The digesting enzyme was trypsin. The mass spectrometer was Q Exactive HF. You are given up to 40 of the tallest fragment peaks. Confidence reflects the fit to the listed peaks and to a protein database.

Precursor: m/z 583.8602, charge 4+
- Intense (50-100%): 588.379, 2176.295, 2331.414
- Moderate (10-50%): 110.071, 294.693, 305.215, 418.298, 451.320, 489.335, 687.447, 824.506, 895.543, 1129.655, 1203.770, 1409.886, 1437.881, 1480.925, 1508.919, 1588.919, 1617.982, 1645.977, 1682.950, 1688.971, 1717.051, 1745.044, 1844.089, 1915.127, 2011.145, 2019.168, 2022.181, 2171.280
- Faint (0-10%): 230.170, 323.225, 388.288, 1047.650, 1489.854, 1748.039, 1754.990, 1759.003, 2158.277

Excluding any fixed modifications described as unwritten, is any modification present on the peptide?
Yes, list a TMTpro tag on the N-terminus, a TMTpro tag on K7 and a TMTpro tag on K14.

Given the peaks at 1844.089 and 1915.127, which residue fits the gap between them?
Taking the difference yields 71.038, in agreement with alanine (A), residue mass 71.037.

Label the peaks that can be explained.
451.320,y1+
588.379,y2+
294.693,y2++
687.447,y3+
824.506,y4+
895.543,y5+
1129.655,y7+
1844.089,y12+
1915.127,y13+
418.298,b1+
489.335,b2+
1203.770,b7+
1437.881,b9+
1508.919,b10+
1645.977,b11+
1745.044,b12+
1409.886,a9+
1480.925,a10+
1617.982,a11+
1717.051,a12+
110.071,immonium H
305.215,tag ion

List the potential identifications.
(+304.21)-IAPGAGK(+304.21)PHAHVHK(+304.21) (prob. 99%)

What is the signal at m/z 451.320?
Ion y1+ is the peak at m/z 451.320: the last residue (K), charge 1+.